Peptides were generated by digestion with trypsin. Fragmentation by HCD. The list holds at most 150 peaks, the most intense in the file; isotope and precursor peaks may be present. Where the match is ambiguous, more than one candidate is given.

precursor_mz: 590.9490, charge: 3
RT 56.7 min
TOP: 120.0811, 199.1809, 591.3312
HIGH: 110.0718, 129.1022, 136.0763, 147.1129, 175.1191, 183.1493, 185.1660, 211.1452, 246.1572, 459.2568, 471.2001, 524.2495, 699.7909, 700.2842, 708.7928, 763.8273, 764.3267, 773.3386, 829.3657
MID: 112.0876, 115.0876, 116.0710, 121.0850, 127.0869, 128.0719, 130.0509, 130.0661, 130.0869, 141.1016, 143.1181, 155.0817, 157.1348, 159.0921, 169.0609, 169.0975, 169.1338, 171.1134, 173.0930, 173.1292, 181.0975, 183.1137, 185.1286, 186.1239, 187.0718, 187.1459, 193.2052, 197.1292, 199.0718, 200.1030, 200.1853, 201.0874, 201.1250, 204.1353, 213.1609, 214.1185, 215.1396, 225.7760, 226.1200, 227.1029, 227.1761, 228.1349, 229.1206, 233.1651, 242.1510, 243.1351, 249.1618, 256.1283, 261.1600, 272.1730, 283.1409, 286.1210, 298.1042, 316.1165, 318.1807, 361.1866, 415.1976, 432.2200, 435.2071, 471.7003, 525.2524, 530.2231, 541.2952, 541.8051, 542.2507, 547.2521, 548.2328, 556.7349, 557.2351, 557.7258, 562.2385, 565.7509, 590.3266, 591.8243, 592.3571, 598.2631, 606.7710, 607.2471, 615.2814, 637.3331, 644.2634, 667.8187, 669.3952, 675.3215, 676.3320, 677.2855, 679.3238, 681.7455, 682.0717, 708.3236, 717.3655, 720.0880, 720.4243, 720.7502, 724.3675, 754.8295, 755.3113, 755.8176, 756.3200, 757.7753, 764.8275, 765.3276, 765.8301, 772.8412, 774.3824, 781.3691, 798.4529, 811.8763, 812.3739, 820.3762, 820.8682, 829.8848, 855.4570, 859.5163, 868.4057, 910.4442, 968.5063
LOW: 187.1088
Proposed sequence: LPAMFDVEGSSLYDAR
Confidence: confident
Could also be: none in contention
Mods: none
Chemical formula: C78H119N19O26S
Monoisotopic mass: 1769.8294 Da
Precursor mass error: -2.4 ppm
Share of listed intensity explained: 22%
Residues whose order the peaks leave open: L1-P2, A3-D6, G9-S10
Annotation:
112.09  imm. R-NH3
120.08  imm. F
121.09  imm. F+i
136.08  imm. Y
175.12  y1
181.10  y3^2
183.15  a2
211.15  b2
246.16  y2
361.19  y3
524.25  y4
525.25  y4+i
562.24  int PAMFD
637.33  y5
675.32  b6
724.37  y6
774.38  b7
820.38  y15-H2O^2
868.41  y8